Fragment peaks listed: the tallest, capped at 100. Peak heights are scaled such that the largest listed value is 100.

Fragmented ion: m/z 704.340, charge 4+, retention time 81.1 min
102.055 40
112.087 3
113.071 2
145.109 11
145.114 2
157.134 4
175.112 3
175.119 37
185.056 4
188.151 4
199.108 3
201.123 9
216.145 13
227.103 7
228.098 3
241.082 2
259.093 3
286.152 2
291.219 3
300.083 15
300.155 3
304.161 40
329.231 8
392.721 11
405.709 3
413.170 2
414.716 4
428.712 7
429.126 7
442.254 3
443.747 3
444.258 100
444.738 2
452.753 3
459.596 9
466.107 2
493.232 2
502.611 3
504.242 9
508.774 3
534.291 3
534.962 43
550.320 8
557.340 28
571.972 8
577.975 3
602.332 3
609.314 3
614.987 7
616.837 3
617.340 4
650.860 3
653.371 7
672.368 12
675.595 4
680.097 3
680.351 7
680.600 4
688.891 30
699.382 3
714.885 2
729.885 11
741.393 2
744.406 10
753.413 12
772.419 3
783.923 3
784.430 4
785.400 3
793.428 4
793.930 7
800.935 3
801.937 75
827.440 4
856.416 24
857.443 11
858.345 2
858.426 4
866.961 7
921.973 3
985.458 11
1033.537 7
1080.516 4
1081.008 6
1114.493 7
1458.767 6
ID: (itraq4)-ALDIDS(ph)DEEPEAK(itraq4)EQK(itraq4)AEER
Confidence: confident, 99%
Elemental formula: C106[13C]9H189N29[15N]3O47P
Bond coverage: 15 of 19
From protein: Rho guanine nucleotide exchange factor 26 (Arhgef26, D3YYY8)
Protein positions: 385-404
Order taken from the database: S6-E8, Q15-K16, A17-E18
Explained peaks: 102.055 E immonium, 112.087 R-NH3 immonium, 145.109 cleaved tag, 175.119 y1, 188.151 a1, 199.108 internal EP-CO, 216.145 b1, 227.103 internal EP, 241.082 internal EE-H2O, 259.093 internal EE, 286.152 y2-H2O, 304.161 y2, 329.231 b2, 443.747 y6-H2O 2+, 444.258 b3, 452.753 y6 2+, 459.596 y9 3+, 502.611 y10 3+, 504.242 y4, 534.962 y11 3+, 557.340 b4, 577.975 y12 3+, 653.371 y8 2+, 672.368 b5, 688.891 y9 2+, 699.382 internal PEAK(itraq4)E, 741.393 b6-H3PO4, 744.406 y10-H2O 2+, 753.413 y10 2+, 793.428 y11-NH3 2+, 793.930 y11-NH3 2+ isotope, 801.937 y11 2+, 827.440 internal PEAK(itraq4)EQ, 856.416 b7-H3PO4, 921.973 y13-H2O 2+, 985.458 b8-H3PO4, 1033.537 y7, 1080.516 y16-H3PO4 2+, 1114.493 b9-H3PO4

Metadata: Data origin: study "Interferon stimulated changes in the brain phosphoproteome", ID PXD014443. The sample was prepared from Mus musculus. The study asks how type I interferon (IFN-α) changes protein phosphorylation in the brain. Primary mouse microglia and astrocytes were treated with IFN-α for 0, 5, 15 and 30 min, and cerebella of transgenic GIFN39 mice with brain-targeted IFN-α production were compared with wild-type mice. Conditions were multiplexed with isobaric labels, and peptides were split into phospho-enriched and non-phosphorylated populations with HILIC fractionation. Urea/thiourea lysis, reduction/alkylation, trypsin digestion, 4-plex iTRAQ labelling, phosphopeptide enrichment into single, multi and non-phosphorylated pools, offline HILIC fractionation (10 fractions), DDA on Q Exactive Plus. Sample details: material: primary astrocytes; extract: singly phosphorylated peptides; fraction: 2. For digestion, trypsin was used.